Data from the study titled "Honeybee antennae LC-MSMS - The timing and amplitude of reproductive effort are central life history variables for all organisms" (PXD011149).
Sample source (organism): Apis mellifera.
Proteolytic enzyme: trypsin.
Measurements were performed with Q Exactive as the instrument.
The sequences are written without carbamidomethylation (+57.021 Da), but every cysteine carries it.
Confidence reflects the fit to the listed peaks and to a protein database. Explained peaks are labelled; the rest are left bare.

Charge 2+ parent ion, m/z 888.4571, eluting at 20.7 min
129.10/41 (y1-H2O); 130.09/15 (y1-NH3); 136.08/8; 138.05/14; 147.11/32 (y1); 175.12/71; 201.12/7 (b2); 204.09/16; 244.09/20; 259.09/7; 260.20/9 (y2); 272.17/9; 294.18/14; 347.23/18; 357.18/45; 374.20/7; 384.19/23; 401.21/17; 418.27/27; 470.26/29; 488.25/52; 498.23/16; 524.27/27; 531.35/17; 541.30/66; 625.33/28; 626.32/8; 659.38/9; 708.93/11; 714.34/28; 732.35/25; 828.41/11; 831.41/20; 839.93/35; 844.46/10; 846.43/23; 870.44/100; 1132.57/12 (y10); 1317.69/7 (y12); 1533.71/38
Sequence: VTEEGKESTVDLNNIK
Certainty: 0.90
Not ruled out: none close
Mods: none
Error: +2.7 ppm
Share of listed intensity explained: 13%
Bond coverage: 5 of 15
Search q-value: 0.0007
Source protein: T-complex protein 1 subunit delta (551275, A0A7M7R9Q8)
Species: Apis mellifera
Neutral mass: 1774.900 Da
Order not shown by the fragments: V1-T2, G5-K6, E7-N14